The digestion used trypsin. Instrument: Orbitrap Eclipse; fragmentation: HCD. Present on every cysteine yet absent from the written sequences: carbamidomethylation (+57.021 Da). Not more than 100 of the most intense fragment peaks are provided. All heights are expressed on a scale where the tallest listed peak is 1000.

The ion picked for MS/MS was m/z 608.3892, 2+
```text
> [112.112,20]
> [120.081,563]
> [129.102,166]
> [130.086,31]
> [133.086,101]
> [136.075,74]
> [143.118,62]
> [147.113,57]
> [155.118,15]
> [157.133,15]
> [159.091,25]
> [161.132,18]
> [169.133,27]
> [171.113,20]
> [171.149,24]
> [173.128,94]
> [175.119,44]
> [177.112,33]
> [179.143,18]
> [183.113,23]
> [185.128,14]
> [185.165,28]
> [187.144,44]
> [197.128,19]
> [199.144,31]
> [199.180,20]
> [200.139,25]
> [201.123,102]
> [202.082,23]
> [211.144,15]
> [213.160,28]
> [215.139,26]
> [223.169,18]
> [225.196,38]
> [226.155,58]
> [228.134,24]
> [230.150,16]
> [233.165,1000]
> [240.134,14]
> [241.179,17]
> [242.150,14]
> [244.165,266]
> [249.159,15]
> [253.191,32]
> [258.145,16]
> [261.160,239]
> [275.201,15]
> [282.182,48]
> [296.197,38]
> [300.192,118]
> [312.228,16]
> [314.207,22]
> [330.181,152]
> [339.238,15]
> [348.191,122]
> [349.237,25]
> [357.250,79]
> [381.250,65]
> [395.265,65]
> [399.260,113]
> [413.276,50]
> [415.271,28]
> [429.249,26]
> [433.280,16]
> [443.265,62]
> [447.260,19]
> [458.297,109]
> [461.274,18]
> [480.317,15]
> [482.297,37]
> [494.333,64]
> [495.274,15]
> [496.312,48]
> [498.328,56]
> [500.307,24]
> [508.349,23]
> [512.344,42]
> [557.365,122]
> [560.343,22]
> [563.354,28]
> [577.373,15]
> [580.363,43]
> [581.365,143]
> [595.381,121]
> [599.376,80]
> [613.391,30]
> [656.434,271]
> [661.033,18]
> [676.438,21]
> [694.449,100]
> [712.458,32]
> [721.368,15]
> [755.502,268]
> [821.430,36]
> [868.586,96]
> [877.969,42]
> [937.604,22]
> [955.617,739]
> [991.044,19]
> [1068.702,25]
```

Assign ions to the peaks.
ion	m/z
y(1) +K	147.113
y(2) +P	244.165
y(3) +L	357.250
y(4) +T	458.297
y(5) +V	557.365
y(6) +V	656.434
y(7) +V	755.502
y(8) +L	868.586
y(9) +S	955.617
y(10) +I	1068.702
b(2) +FI	261.160
b(3) +S	348.191
b(4) +L	461.274
b(5) +V	560.343
y(1)-H2O	129.102
y(1)-NH3	130.086
y(2)-H2O	226.155
y(3)-H2O	339.238
y(9)-H2O	937.604
b(3)-H2O	330.181
b(4)-H2O	443.265
a(2)	233.165
a(4)	433.280
VV-CO internal	171.149
IS-CO internal	173.128
IS-H2O internal	183.113
LV-CO internal	185.165
TL-CO internal	187.144
TL-H2O internal	197.128
VV internal	199.144
IS internal	201.123
LP internal	211.144
LV internal	213.160
TL internal	215.139
SLV-H2O internal	282.182
ISL-H2O internal	296.197
SLV internal	300.192
LVV internal	312.228
ISL internal	314.207
SLVV internal	399.260
ISLV internal	413.276
F immonium	120.081

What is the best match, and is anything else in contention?
FISLVVVTLPK, probability 99%

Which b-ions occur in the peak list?
b2, b3, b4 and b5.

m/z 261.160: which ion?
The peak at m/z 261.160 is b(2): the first 2 residues (FI), charge 1+.

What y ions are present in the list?
y1, y2, y3, y4, y5, y6, y7, y8, y9 and y10.